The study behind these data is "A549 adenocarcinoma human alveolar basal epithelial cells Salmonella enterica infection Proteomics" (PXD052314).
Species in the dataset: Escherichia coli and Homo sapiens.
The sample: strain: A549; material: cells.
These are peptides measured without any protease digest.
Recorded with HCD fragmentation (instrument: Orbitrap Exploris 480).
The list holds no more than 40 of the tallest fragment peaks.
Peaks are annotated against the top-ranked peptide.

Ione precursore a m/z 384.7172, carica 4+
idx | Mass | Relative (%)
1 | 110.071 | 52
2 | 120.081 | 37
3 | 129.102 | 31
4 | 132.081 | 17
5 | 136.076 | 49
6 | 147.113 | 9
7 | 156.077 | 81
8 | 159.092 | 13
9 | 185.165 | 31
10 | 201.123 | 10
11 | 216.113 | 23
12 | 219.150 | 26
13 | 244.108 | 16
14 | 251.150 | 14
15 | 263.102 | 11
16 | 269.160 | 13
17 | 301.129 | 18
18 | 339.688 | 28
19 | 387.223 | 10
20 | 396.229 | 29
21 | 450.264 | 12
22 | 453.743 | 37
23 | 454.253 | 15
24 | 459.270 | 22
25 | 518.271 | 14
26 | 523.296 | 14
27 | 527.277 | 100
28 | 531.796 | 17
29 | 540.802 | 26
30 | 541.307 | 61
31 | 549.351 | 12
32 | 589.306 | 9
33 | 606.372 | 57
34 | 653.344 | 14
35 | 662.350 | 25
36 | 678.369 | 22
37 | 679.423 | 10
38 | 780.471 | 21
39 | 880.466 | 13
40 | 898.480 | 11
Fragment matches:
- 110.071: H immonium
- 129.102: y1-H2O
- 136.076: Y immonium
- 147.113: y1
- 159.092: W immonium
- 185.165: a2
- 450.264: y8-H2O^2
- 459.270: y8^2
- 531.796: y9-H2O^2
- 540.802: y9^2
- 653.344: y11-H2O^2
- 662.350: y11^2
- 679.423: y6
- 780.471: y7
Best candidate: IVGWYHTGPKLHK
Estimated probability: 99%
Modifications: none
Monoisotopic mass: 1534.8409 Da
Mass error: -0.8 ppm
Intensity explained: 32%
Bonds covered: 6 of 12
Source protein: 26S proteasome non-ATPase regulatory subunit 7 (PSMD7, P51665)
Protein's organism: Homo sapiens
Order not fixed by the main ion series: I1-V2, G3-W4, G8-H12